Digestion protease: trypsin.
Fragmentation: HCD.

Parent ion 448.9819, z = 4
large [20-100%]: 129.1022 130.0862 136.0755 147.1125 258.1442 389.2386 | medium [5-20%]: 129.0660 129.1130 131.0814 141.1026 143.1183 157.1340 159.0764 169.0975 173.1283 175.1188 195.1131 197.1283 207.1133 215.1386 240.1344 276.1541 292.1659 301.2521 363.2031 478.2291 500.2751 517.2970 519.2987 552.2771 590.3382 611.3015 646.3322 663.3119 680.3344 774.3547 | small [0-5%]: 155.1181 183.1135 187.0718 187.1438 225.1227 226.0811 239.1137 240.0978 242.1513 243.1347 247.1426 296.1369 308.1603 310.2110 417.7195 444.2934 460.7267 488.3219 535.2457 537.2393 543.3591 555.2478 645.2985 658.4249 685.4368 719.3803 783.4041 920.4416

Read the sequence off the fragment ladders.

Taking the precursor at m/z 448.9819 with its charge of 4+, we get a neutral mass of 1791.898 Da.

Take water plus a proton (19.018) as the start and read the y series from the C-terminus:
y1 147.1125: +128.0947 = K
y2 276.1541: +129.0416 = E
y3 389.2386: +113.0845 = L/I
y4 517.2970: +128.0584 = Q
y5 646.3322: +129.0352 = E
Whole peptide (MH+) minus the last y ion: 1146.57 = a gap of unknown composition

With a proton (1.007) as the starting point, the b ladder from the N-terminus reads:
b2 292.1659: +291.1586 = perhaps K + Y (order unknown)
b3 363.2031: +71.0372 = A
b4 478.2291: +115.0260 = D
b5 535.2457: +57.0166 = G
b6 663.3119: +128.0662 = Q
b8 920.4416: +257.1297 = perhaps A + W, or E + K, or R + T (order unknown)

Given the precursor mass, the b ion at 920.4416 and the y ion at 646.3322 break bonds that are 227.14 apart: perhaps A + R, or L/I + N, or Q + V (order unknown)

Together the steps give <gap 291.1586>ADGQ<gap 257.1297><gap 227.14>EQLEK, with each open stretch written as its mass. L is written for L/I.

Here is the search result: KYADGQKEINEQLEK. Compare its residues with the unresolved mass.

- KY: calculated 291.158, observed 291.1586
- KE: calculated 257.138, observed 257.1297
- IN: calculated 227.127, observed 227.14
Its calculated mass is 1791.900 Da, and the precursor gives 1791.898.

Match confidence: confident, 99%
Annotated peaks: 129.1022 y1-H2O+, 258.1442 y2-H2O+, 147.1125 y1+, 130.0862 y1-NH3+, 136.0755 imm Y, 389.2386 y3+, 276.1541 y2+, 500.2751 y4-NH3+, 215.1386 int(EI-CO), 478.2291 b4+, 663.3119 b6+, 363.2031 b3+, 517.2970 y4+, 159.0764 int(AD-CO), 646.3322 y5+, 292.1659 b2+, 645.2985 b6-H2O+, 920.4416 b8+, 243.1347 int(EI), 242.1513 int(QL), 187.0718 int(AD), 460.7267 b8++, 535.2457 b5+, 225.1227 int(EI-H2O)